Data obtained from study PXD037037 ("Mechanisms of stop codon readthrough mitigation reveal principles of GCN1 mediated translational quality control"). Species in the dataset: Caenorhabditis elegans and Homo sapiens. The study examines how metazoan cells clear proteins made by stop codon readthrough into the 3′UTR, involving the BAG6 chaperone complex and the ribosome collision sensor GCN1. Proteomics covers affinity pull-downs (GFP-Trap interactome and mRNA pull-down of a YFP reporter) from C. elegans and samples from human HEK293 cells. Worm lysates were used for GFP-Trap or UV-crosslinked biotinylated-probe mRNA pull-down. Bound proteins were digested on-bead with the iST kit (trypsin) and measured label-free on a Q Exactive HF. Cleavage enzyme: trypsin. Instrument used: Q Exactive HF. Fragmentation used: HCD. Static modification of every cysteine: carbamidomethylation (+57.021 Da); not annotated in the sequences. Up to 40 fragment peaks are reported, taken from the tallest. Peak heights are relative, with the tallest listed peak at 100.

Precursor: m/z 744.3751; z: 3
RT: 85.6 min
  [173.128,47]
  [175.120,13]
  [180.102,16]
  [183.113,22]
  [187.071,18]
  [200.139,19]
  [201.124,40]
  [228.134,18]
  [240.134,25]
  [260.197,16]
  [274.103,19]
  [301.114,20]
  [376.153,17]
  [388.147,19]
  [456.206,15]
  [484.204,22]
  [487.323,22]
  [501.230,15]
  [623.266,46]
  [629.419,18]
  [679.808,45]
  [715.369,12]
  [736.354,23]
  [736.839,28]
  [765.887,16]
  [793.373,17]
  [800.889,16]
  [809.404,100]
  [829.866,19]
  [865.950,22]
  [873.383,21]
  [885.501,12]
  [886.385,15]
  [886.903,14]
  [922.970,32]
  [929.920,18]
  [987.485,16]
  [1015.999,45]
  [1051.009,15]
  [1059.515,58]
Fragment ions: 260.197 -> y2 +LK, 487.323 -> y4 +NL, 885.501 -> y7 +NFH, 715.369 -> y12++, 765.887 -> y13++ +T, 809.404 -> y14++ +S, 865.950 -> y15++ +I, 922.970 -> y16++ +N, 987.485 -> y17++ +E, 1015.999 -> y18++ +G, 1059.515 -> y19++ +S, 201.124 -> b2 +LS, 501.230 -> b5 +GEN, 929.920 -> b17++, 800.889 -> y14-NH3++, 1051.009 -> y19-NH3++, 183.113 -> b2-H2O, 240.134 -> b3-H2O, 484.204 -> b5-NH3, 173.128 -> a2, 187.071 -> int. GE, 200.139 -> int. NI-CO, 228.134 -> int. NI, 274.103 -> int. SGE, 301.114 -> int. GEN, 388.147 -> int. SGEN
First choice: LSGENISTSGERDNFHNLLK
Probability: 99%
Alternatives: none found
Modified residues: none | Chemical formula: C94H151N29O34 | Precursor mass error: +2.5 ppm | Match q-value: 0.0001 | From protein: Calponin-homology (CH) domain-containing protein (cpn-3, O01542) | Measured neutral mass: 2230.103 Da | Residues whose order the peaks leave open: S9-D13, N14-H16, L19-K20